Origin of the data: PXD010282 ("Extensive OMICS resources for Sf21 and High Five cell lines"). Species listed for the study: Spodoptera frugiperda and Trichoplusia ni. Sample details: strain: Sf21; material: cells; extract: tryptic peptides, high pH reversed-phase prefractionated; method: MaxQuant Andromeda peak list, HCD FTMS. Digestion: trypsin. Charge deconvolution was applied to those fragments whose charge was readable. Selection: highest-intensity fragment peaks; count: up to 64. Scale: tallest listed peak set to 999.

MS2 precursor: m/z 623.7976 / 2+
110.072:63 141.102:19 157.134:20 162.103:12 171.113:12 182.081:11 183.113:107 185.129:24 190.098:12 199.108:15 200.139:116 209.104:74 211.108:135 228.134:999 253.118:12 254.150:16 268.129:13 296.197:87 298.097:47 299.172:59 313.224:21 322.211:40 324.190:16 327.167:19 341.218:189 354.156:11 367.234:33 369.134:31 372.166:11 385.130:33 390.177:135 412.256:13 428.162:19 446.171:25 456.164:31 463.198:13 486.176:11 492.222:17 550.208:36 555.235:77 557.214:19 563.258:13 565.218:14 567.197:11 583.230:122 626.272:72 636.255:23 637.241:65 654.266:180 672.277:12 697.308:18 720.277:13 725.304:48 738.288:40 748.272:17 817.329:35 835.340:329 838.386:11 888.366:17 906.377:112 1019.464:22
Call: LNIAPTSC(cam)HAY
Confidence: 0.99
PTMs: carbamidomethylation on C8
Precursor mass error: -0.4 ppm
Backbone bonds with an ion: 9 of 10
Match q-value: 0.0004
Neutral mass: 1245.581 Da
Labelled peaks: 110.072 [imm(H)], 157.134 [internal IA-CO], 171.113 [internal PT-CO], 182.081 [y1], 185.129 [internal IA], 199.108 [internal PT], 200.139 [a2], 209.104 [internal HA], 211.108 [b2-NH3], 228.134 [b2], 253.118 [y2], 298.097 [internal C(cam)H], 299.172 [internal NIA], 313.224 [a3], 324.190 [b3-NH3], 341.218 [b3], 369.134 [internal C(cam)HA], 372.166 [y3-H2O], 385.130 [internal SC(cam)H], 390.177 [y3], 412.256 [b4], 446.171 [internal PTSC(cam)], 456.164 [internal SC(cam)HA], 486.176 [internal TSC(cam)H], 550.208 [y4], 583.230 [internal PTSC(cam)H], 637.241 [y5], 654.266 [internal PTSC(cam)HA], 720.277 [y6-H2O], 738.288 [y6], 817.329 [y7-H2O], 835.340 [y7], 888.366 [y8-H2O], 906.377 [y8], 1019.464 [y9]